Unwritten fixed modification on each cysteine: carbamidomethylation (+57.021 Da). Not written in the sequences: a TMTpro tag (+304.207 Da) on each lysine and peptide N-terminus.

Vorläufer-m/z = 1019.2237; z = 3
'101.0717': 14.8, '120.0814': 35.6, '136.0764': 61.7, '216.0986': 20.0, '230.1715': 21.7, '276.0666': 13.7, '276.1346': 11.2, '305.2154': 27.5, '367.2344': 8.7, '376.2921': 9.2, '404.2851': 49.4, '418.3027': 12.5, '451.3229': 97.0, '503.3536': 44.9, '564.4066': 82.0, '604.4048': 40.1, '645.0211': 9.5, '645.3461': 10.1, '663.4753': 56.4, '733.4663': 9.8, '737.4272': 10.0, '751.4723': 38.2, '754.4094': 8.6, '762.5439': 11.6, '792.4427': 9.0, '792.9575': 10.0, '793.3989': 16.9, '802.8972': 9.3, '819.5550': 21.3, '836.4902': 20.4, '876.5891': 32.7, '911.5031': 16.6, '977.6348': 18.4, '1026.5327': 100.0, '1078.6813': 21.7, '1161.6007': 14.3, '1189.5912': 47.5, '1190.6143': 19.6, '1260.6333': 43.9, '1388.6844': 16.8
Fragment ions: Q immonium (101.0717), F immonium (120.0814), Y immonium (136.0764), internal NT (216.0986), internal CD (276.0666), internal FQ (276.1346), whole tag (305.2154), a1 (376.2921), b1 (404.2851), y1 (451.3229), b2 (503.3536), y2 (564.4066), b3 (604.4048), y3 (663.4753), b4-H2O (733.4663), b4 (751.4723), y4 (762.5439), y6 (876.5891), b5 (911.5031), y7 (977.6348), b6 (1026.5327), y8 (1078.6813), a7 (1161.6007), b7 (1189.5912), b8 (1260.6333), b9 (1388.6844)
Interpretation: VVTFCDYAQNTFQVTTGGVVLK, probability 99%
Modified residues: only the fixed ones | Formula: C126[13C]14H221N29[15N]4O40S | Monoisotopic mass: 3054.6345 Da | Share of listed intensity explained: 83% | Cleavages seen: 16 of 21 | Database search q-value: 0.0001 | Observed mass: 3054.649 Da | Residues whose order the peaks leave open: N10-V14

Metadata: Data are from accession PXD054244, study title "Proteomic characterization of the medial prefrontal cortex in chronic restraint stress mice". The biological material was derived from Mus musculus. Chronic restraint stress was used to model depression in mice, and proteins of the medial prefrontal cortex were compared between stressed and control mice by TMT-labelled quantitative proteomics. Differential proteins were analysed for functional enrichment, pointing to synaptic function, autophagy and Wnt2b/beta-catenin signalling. The sample: material: medial prefrontal cortex. Cleavage enzyme: trypsin. Which instrument? Orbitrap Fusion Lumos.